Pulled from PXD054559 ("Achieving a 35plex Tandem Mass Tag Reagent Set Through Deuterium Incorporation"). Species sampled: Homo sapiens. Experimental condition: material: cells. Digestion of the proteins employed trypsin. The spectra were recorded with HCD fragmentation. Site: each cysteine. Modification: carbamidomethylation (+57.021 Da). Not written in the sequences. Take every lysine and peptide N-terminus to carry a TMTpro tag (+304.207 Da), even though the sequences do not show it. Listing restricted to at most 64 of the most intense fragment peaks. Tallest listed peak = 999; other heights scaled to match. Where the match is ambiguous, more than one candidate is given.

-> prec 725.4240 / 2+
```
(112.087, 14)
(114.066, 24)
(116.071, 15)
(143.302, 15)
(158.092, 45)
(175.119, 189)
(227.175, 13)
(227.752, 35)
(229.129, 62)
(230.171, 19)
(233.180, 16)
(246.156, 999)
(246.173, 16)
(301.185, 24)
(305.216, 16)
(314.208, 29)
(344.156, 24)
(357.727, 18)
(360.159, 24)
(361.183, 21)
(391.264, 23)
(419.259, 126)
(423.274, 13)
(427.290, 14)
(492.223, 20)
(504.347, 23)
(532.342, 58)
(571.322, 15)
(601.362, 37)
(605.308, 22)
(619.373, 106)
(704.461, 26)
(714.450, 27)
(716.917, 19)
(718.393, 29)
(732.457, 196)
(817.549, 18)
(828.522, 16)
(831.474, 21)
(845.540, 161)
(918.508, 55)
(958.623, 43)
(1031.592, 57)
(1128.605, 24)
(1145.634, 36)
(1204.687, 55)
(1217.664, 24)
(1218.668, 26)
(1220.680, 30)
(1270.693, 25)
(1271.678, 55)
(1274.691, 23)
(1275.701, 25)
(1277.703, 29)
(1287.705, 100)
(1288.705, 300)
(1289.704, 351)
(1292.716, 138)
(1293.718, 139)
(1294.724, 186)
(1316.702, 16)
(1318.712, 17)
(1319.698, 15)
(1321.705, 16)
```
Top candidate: NISLIIMDAR
Chance of being right: 99%
Formula: C57[13C]7H113N15[15N]2O18S
Precursor error: -0.8 ppm
Cleavages seen: 9 of 9
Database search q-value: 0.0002
From protein: Ubiquitin carboxyl-terminal hydrolase 8 (USP8, P40818)
Position in protein: 196-205
Taxon: Homo sapiens
Observed mass: 1448.833 Da
Order not fixed by the main ion series: none
Fragment matches: {"y1": 175.119, "y2": 246.156, "y3": 361.183, "y4": 492.223, "y5": 605.308, "y6": 718.393, "y7": 831.474, "y8": 918.508, "y9": 1031.592, "b1": 419.259, "b2": 532.342, "b3": 619.373, "b4": 732.457, "b5": 845.540, "b6": 958.623, "b8": 1204.687, "y1-NH3": 158.092, "y2-NH3": 229.129, "y3-NH3": 344.156, "b3-H2O": 601.362, "b4-H2O": 714.450, "b5-NH3": 828.522, "a1": 391.264, "a2": 504.347, "a4": 704.461, "a5": 817.549, "prec-NH3^2": 716.917, "internal LI": 227.175, "internal ISL": 314.208, "internal IMD": 360.159, "internal ISLI": 427.290, "imm R-NH3": 112.087, "cleaved tag": 305.216}